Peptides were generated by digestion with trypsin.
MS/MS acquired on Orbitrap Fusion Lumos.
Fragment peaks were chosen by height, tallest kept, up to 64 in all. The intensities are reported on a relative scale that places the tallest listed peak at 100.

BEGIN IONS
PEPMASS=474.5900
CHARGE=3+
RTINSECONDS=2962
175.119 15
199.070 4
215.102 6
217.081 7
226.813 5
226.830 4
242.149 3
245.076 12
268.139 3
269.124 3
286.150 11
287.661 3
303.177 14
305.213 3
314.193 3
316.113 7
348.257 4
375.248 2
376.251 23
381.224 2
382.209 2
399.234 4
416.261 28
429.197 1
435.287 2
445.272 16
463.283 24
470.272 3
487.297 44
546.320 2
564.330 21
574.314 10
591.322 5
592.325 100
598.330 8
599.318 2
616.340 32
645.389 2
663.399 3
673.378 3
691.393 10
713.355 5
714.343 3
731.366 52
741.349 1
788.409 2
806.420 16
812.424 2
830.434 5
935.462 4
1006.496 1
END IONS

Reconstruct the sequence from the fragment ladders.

Precursor at m/z 474.5900 and 3+, hence neutral mass 1420.748 Da.

y ladder from the C-terminus, baseline water + proton = 19.018:
y1 175.119: +156.101 = R
y2 303.177: +128.058 = Q
y3 416.261: +113.084 = L/I
y4 487.297: +71.036 = A
y5 616.340: +129.043 = E
y6 731.366: +115.026 = D
y7 830.434: +99.068 = V
The last y ion falls 591.32 short of MH+, which corresponds to a mass that would fit T + W, after taking off the terminal +304.21

b ladder, read from the N-terminal end, beginning with a proton (1.007):
b1 376.251: +375.244 = A with the terminal +304.21
b2 463.283: +87.032 = S
b3 592.325: +129.042 = E
b4 691.393: +99.068 = V
b5 806.420: +115.027 = D
b6 935.462: +129.042 = E
b7 1006.496: +71.034 = A
From the last b ion to the whole peptide (MH+, less water): 397.25 = a gap, not read here

Answer: the peptide is (tmtpro)-ASEVDEALQR, with calculated mass 1420.748 Da. The mass differences alone cannot distinguish L from I.

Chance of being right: 0.99
Interpreted peaks: 592.325 b3 | 731.366 y6 | 487.297 y4 | 616.340 y5 | 416.261 y3 | 463.283 b2 | 376.251 b1 | 564.330 a3 | 445.272 b2-H2O | 806.420 b5 | 175.119 y1 | 303.177 y2 | 245.076 int DE | 286.150 y2-NH3 | 691.393 b4 | 574.314 b3-H2O | 598.330 y5-H2O | 316.113 int DEA | 217.081 int SE | 215.102 int VD | 830.434 y7 | 713.355 y6-H2O | 348.257 a1 | 399.234 y3-NH3 | 935.462 b6 | 199.070 int SE-H2O | 663.399 a4 | 714.343 y6-NH3 | 470.272 y4-NH3 | 242.149 int LQ | 305.213 whole tag | 673.378 b4-H2O | 435.287 a2 | 788.409 b5-H2O | 599.318 y5-NH3 | 812.424 y7-H2O | 429.197 int DEAL | 1006.496 b7